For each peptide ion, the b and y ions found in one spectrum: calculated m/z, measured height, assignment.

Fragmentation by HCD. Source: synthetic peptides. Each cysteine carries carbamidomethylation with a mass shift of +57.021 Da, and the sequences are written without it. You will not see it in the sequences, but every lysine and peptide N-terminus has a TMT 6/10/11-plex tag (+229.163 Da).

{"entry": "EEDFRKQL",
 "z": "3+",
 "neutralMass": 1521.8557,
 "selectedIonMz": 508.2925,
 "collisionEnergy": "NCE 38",
 "peaks": [[132.102, 10, "y1+"], [359.213, 40, "b1+"], [453.730, 20, "b5++"], [460.798, 999, "y5++"], [488.255, 60, "b2+"], [518.311, 20, "y6++"], [582.832, 20, "y7++"], [603.282, 519, "b3+"], [617.418, 40, "y3+"]]}

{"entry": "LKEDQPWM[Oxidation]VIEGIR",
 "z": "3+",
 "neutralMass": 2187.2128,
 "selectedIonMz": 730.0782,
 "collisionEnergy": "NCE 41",
 "peaks": [[175.119, 190, "y1+"], [288.203, 20, "y2+"], [343.254, 70, "b1+"], [345.224, 210, "y3+"], [350.760, 20, "b2++"], [415.281, 60, "b3++"], [472.794, 999, "b4++"], [474.267, 50, "y4+"], [536.824, 320, "b5++"], [585.350, 110, "b6++"], [587.351, 80, "y5+"], [678.390, 110, "b7++"], [686.420, 110, "y6+"], [700.512, 10, "b2+"], [751.908, 30, "b8++"], [801.442, 10, "b9++"], [829.555, 10, "b3+"], [833.455, 20, "y7+"], [944.582, 120, "b4+"], [1072.640, 60, "b5+"]]}

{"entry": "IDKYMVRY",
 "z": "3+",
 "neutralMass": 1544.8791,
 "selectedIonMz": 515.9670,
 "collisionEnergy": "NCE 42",
 "peaks": [[182.081, 150, "y1+"], [338.182, 110, "y2+"], [343.254, 170, "b1+"], [408.273, 819, "b3++"], [437.251, 100, "y3+"], [458.281, 639, "b2+"], [489.805, 999, "b4++"], [544.810, 210, "y6++"], [555.325, 759, "b5++"], [568.291, 240, "y4+"], [602.323, 130, "y7++"], [604.859, 330, "b6++"], [731.354, 130, "y5+"]]}

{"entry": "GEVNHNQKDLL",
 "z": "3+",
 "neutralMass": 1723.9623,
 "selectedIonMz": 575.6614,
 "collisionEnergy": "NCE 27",
 "peaks": [[383.706, 749, "b5++"], [440.727, 999, "b6++"], [504.757, 500, "b7++"], [548.819, 500, "y7++"], [629.346, 749, "b4+"], [717.471, 250, "y4+"], [766.405, 250, "b5+"], [845.529, 500, "y5+"], [959.572, 500, "y6+"]]}

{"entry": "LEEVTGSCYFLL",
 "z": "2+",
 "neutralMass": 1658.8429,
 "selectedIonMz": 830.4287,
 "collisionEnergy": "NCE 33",
 "peaks": [[245.186, 460, "y2+"], [472.297, 130, "b2+"], [601.339, 500, "b3+"], [700.408, 999, "b4+"], [801.456, 559, "b5+"], [858.477, 400, "b6+"], [945.509, 480, "b7+"], [1105.540, 919, "b8+"], [1268.603, 709, "b9+"], [1415.671, 280, "b10+"]]}

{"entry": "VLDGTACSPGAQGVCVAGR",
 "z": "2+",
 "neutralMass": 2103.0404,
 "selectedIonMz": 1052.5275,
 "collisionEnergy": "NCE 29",
 "peaks": [[175.119, 80, "y1+"], [232.140, 50, "y2+"], [303.178, 70, "y3+"], [329.239, 400, "b1+"], [402.246, 40, "y4+"], [442.323, 230, "b2+"], [557.350, 999, "b3+"], [562.277, 100, "y5+"], [614.371, 80, "b4+"], [661.345, 20, "y6+"], [715.419, 170, "b5+"], [718.366, 110, "y7+"], [786.456, 140, "b6+"], [846.425, 70, "y8+"], [917.462, 30, "y9+"], [946.487, 180, "b7+"], [974.484, 40, "y10+"], [1033.519, 290, "b8+"], [1071.536, 390, "y11+"], [1158.568, 220, "y12+"], [1187.593, 40, "b10+"], [1258.630, 100, "b11+"], [1318.599, 190, "y13+"], [1386.688, 90, "b12+"], [1389.636, 170, "y14+"], [1443.710, 40, "b13+"], [1490.684, 70, "y15+"], [1542.778, 70, "b14+"], [1547.705, 849, "y16+"], [1662.732, 210, "y17+"], [1702.809, 20, "b15+"], [1775.816, 260, "y18+"], [1801.877, 20, "b16+"], [1872.915, 20, "b17+"]]}

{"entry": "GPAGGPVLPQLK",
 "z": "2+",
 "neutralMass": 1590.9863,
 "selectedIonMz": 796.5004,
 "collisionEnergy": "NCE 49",
 "peaks": [[287.192, 629, "b1+"], [376.276, 529, "y1+"], [384.244, 100, "b2+"], [455.282, 300, "b3+"], [489.360, 280, "y2+"], [512.303, 450, "b4+"], [569.324, 999, "b5+"], [617.418, 80, "y3+"], [666.377, 230, "b6+"], [714.471, 629, "y4+"], [765.446, 539, "b7+"], [827.555, 80, "y5+"], [878.530, 160, "b8+"], [1103.641, 20, "b10+"]]}